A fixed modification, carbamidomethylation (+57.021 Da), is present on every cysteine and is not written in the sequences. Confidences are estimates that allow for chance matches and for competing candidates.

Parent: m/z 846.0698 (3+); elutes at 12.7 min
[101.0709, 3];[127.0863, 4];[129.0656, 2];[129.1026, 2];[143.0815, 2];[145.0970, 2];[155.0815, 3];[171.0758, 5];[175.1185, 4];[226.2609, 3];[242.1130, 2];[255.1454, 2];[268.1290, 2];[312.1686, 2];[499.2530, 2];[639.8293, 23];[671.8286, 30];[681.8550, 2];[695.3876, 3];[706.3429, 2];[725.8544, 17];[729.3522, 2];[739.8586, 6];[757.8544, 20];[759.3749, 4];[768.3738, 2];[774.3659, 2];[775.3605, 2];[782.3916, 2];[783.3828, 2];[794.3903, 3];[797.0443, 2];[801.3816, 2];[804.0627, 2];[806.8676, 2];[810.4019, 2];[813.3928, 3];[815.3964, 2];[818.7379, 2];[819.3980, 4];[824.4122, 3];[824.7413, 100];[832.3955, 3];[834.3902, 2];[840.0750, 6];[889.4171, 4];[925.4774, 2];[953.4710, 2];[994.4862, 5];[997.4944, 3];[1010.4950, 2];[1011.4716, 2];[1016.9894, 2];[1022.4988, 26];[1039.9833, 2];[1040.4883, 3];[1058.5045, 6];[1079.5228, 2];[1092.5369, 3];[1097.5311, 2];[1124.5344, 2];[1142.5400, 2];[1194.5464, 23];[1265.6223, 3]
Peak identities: no assignments
Hits: unassigned

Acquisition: The protease here was trypsin. Run on Orbitrap Exploris 480.